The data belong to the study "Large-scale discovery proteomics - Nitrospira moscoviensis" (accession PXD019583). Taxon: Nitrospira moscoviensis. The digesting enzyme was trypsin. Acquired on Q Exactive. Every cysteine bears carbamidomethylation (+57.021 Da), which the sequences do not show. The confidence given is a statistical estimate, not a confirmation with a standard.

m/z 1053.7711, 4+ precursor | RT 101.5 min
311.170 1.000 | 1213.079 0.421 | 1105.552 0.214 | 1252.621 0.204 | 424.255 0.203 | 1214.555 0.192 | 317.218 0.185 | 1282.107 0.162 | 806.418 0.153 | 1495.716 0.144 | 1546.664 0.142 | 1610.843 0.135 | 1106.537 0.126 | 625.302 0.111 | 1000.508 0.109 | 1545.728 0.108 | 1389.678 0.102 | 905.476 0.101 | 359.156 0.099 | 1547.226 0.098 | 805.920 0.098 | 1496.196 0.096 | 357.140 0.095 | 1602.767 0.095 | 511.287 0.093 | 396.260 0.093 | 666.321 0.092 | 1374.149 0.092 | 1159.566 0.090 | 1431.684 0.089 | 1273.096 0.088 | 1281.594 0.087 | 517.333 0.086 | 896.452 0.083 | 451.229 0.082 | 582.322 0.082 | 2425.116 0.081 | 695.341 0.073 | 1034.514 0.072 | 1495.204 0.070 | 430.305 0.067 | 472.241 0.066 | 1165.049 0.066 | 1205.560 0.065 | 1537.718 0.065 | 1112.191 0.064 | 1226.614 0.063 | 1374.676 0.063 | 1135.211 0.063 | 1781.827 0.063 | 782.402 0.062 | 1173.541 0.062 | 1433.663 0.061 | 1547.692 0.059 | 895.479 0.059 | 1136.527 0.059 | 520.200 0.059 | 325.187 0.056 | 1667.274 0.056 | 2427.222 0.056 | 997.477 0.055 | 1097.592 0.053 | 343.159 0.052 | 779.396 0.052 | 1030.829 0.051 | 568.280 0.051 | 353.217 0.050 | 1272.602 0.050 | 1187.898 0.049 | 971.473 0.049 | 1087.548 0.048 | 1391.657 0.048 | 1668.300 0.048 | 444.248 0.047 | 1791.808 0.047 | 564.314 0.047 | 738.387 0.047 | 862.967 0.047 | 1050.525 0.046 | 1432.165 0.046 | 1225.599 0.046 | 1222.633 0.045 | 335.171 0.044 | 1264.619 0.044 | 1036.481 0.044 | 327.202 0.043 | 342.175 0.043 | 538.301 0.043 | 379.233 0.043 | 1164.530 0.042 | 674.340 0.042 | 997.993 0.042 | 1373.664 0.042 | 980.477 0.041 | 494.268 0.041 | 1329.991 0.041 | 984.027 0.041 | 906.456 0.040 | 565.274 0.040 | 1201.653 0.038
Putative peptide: NIPNVLSAAEITGADAIHPGYGFLSENAHFAEVCESIGIK (0.90)
Chemical formula: C187H287N49O60S; Backbone bonds with an ion: 17 of 39; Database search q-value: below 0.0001; Source protein: Biotin carboxylase (accC, A0A0K2GCB2); Location: 62-101; Stretches of unproven order: N1-P3, N4-V5, S7-A8, A9-I11, G13-D15, A16-I17, P19-A28, V33-E35, G38-K40
Marked peaks:
* 311.170 = int PNV
* 317.218 = y3
* 325.187 = b3
* 327.202 = int NVL
* 359.156 = int SAAE
* 424.255 = int IPNV
* 430.305 = y4
* 511.287 = int PNVLS
* 517.333 = y5
* 538.301 = b5
* 582.322 = int PNVLSA
* 695.341 = y12++
* 905.476 = y8
* 1030.829 = y29+++
* 1034.514 = y9
* 1087.548 = y10-H2O
* 1105.552 = y10
* 1135.211 = y32+++
* 1187.898 = y34+++
* 1213.079 = y22++
* 1225.599 = y35+++
* 1252.621 = y11
* 1272.602 = y23-H2O++
* 1273.096 = y23-NH3++
* 1281.594 = y23++
* 1373.664 = y25++
* 1389.678 = y12
* 1495.204 = y28++
* 1495.716 = y28++ iso1
* 1545.728 = y29++
* 2425.116 = y22